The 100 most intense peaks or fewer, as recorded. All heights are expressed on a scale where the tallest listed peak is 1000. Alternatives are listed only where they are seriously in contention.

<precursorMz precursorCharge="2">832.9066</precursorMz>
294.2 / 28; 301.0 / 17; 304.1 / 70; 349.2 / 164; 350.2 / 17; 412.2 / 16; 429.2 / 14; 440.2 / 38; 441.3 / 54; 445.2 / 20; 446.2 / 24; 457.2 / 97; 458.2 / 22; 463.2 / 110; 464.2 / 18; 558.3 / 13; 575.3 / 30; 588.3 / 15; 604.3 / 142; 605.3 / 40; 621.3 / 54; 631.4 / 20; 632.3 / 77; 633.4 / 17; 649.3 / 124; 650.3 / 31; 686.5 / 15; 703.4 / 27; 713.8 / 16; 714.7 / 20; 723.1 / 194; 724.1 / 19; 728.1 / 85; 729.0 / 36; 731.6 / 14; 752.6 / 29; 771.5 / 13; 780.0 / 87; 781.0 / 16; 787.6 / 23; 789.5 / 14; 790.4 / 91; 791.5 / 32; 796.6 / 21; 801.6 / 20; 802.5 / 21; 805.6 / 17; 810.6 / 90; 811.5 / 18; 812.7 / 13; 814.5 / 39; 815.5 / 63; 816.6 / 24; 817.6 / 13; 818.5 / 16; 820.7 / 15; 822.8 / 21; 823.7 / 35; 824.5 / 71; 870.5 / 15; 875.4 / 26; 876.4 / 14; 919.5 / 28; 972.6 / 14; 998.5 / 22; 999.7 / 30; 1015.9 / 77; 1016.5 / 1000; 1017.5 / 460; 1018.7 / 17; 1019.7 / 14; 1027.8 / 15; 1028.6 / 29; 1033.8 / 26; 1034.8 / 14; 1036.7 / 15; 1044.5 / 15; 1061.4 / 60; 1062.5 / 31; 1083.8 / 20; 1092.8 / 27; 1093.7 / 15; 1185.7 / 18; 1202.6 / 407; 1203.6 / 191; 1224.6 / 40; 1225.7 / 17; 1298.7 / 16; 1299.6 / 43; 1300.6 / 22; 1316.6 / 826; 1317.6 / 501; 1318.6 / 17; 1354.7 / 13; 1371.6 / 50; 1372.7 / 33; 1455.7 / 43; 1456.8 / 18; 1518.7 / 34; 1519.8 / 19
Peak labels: 294.2 = y2, 441.3 = y3, 604.3 = y4, 703.4 = y5, 790.4 = y6, 919.5 = y7, 1016.5 = y8, 1202.6 = y9, 1316.6 = y10, 723.1 = y11²⁺, 349.2 = b2, 463.2 = b3, 649.3 = b4, 875.4 = b6, 1061.4 = b8, 1224.6 = b9, 1371.6 = b10, 1518.7 = b11, 998.5 = y8-H2O, 1299.6 = y10-NH3, 445.2 = b3-H2O, 446.2 = b3-NH3, 631.4 = b4-H2O, 632.3 = b4-NH3, 621.3 = a4, 350.2 = b2 M+1, 464.2 = b3 M+1, 605.3 = y4 M+1, 633.4 = b4-NH3 M+1, 650.3 = b4 M+1, 791.5 = y6 M+1, 876.4 = b6 M+1, 1017.5 = y8 M+1, 1062.5 = b8 M+1, 1203.6 = y9 M+1, 1225.7 = b9 M+1, 1300.6 = y10-NH3 M+1, 1317.6 = y10 M+1, 1372.7 = b10 M+1, 1519.8 = b11 M+1
Suggested sequence: [+57.0215]-YKNWPESVYFFK - 0.80
Observed mass: 1663.799 Da

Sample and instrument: The sample was obtained from Homo sapiens. Pulverised disc tissue was extracted with RIPA then 2% SDS buffer, precipitated, separated by SDS-PAGE and cut into gel bands, digested in-gel with trypsin, cleaned on C18, and analysed by LC-MS/MS on an LTQ Orbitrap Velos. Conditions of this sample: clinical group: degenerated disc. The digest was prepared with trypsin. Tandem mass spectra were obtained on LTQ Orbitrap Velos by means of CID fragmentation. Low-resolution MS/MS; allow 0.5 m/z on fragment masses.